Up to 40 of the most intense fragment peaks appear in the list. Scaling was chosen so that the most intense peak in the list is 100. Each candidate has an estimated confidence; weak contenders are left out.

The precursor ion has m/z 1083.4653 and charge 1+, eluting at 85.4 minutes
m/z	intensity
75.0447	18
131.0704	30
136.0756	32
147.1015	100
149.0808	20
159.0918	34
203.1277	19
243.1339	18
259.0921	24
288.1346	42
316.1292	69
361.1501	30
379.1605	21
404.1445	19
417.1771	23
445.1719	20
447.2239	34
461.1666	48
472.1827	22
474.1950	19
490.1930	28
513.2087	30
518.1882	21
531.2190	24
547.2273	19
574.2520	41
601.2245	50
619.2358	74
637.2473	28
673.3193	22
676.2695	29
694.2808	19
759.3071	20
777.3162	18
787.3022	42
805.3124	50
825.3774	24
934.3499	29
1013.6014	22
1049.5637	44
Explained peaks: [(447.2239, "y_3+ +WEL"), (825.3774, "y_7+"), (259.0921, "b_2+ +EE"), (637.2473, "b_6+"), (243.1339, "y_2-H2O+"), (461.1666, "b_4-H2O+"), (518.1882, "b_5-H2O+"), (619.2358, "b_6-H2O+"), (805.3124, "b_7-H2O+"), (934.3499, "b_8-H2O+"), (379.1605, "internal YGGT"), (417.1771, "internal TWE"), (474.1950, "internal GTWE"), (136.0756, "imm. Y"), (159.0918, "imm. W")]
Rank 1: EEYGGTWEL (good, 90%)
Modifications: none | Calculated monoisotopic mass: 1082.4557 Da | Precursor mass error: +2.2 ppm | Cleavages seen: 2 of 8 | Source protein: GEL complex subunit OPTI (RAB5IF, Q9BUV8) | Organism: Homo sapiens

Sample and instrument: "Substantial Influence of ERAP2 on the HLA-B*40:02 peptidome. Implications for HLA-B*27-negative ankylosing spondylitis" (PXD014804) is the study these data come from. The sample under study is from Homo sapiens. Digestion: none; peptides measured without protease treatment. Run on Q Exactive, fragmented with HCD.